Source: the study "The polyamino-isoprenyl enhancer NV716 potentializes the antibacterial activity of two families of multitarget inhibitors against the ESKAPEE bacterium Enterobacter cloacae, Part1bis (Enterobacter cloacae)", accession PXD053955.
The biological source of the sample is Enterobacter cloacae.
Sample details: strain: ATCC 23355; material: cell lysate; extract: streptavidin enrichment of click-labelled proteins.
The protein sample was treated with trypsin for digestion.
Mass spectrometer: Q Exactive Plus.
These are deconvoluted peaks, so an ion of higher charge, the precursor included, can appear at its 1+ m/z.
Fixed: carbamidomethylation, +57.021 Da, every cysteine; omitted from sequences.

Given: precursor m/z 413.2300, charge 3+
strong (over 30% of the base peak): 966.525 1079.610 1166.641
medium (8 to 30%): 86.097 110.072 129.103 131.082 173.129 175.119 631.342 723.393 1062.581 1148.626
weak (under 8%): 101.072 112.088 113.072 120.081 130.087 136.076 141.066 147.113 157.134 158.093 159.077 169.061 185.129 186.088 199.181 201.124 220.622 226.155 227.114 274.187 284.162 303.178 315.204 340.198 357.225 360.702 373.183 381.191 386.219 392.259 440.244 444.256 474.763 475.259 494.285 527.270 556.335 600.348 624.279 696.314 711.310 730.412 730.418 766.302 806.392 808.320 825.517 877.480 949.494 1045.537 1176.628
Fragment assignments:
- imm. L/I, 86.10
- imm. Q, 101.07
- imm. H, 110.07
- imm. R-NH3, 112.09
- a2+, 131.08
- b2-H2O+, 141.07
- y1-NH3+, 158.09
- b2+, 159.08
- int(SI-CO), 173.13
- y1+, 175.12
- int(SI), 201.12
- y3++, 220.62
- int(PVS), 284.16
- y2+, 303.18
- int(ISR), 357.23
- int(SISR), 444.26
- y8-H2O++, 474.76
- y4+, 527.27
- y6+, 723.39
- y8-NH3+, 949.49
- y8+, 966.53
- y9-NH3+, 1062.58
- y9+, 1079.61
- y10-H2O+, 1148.63
- y10+, 1166.64
Call: ASISRPVSHQR (confidence 99%)
Mods: none
Molecular formula: C51H88N20O16
Calculated monoisotopic mass: 1236.6687 Da
Backbone bonds with an ion: 8 of 10
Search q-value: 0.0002
Precursor neutral mass: 1236.668 Da